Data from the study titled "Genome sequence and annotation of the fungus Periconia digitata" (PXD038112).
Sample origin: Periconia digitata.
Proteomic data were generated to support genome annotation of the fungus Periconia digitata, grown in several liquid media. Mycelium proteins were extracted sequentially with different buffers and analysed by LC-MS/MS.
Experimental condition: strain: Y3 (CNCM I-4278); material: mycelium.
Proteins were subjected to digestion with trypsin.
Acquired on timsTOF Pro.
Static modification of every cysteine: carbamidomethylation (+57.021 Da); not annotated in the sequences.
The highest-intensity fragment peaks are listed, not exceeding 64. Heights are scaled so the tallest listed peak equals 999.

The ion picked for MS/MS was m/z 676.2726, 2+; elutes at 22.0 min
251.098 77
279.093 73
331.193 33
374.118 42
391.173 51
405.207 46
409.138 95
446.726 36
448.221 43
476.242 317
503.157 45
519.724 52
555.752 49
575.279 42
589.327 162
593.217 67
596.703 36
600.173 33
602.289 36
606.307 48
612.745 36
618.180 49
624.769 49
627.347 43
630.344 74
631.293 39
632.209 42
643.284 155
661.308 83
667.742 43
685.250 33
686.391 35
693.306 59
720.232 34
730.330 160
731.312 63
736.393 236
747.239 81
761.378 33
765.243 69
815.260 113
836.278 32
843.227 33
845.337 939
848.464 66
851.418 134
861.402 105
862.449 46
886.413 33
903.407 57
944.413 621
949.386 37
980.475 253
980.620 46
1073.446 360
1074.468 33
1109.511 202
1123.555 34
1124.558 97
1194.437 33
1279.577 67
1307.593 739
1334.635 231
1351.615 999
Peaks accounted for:
643.284 → y5
730.330 → y6
845.337 → y7
944.413 → y8
1073.446 → y9
279.093 → b2
251.098 → a2
Peptide candidates:
  DYEVDSYSMSR (99%)
Modifications: none | Formula: C56H82N14O23S | Precursor error: -6.8 ppm | Matched intensity: 29% | Bonds covered: 5 of 10 | Source protein: Splicing factor U2AF subunit (PDIGIT_LOCUS5156, A0A9W4XTD2) | Measured neutral mass: 1350.531 Da | Order taken from the database: D1-Y2, Y7-R11